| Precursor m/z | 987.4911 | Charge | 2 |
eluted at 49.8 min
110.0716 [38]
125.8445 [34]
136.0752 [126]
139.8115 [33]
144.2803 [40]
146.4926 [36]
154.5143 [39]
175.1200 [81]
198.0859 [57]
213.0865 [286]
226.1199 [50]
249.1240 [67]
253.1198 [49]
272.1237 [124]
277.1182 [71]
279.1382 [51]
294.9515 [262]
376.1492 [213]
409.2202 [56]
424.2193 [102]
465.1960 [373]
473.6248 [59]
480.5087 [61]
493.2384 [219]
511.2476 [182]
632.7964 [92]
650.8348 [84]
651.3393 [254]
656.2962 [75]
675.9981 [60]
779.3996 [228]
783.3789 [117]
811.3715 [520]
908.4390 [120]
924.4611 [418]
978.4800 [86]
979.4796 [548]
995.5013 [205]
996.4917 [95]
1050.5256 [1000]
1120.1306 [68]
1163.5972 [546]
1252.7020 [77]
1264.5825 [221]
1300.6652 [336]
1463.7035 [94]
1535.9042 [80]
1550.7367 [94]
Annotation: 175.1200 (y1) | 409.2202 (y3) | 779.3996 (y6) | 908.4390 (y7) | 979.4796 (y8) | 1050.5256 (y9) | 1163.5972 (y10) | 1300.6652 (y11) | 650.8348 (y11^2) | 1463.7035 (y12) | 1550.7367 (y13) | 424.2193 (b4) | 511.2476 (b5) | 811.3715 (b7) | 924.4611 (b8) | 995.5013 (b9) | 783.3789 (b14^2) | 279.1382 (b3-NH3) | 493.2384 (b5-H2O) | 656.2962 (b6-H2O) | 978.4800 (precursor-H2O^2) | 272.1237 (int. AAE) | 110.0716 (H immonium) | 136.0752 (Y immonium)
Leading candidate: [-17.0265]-QALQSYHLAAEEQLSFR (0.99)
Mods: cyclisation to pyroglutamate on the N-terminus
Elemental formula: C88H132N24O28
Precursor mass error: +1.7 ppm
Intensity explained: 67%
Bonds covered: 10 of 16
Neutral mass: 1972.968 Da
Order taken from the database: Q1-Q4, E12-L14, S15-F16

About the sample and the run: This sample is of Homo sapiens origin. Fragmentation type: HCD.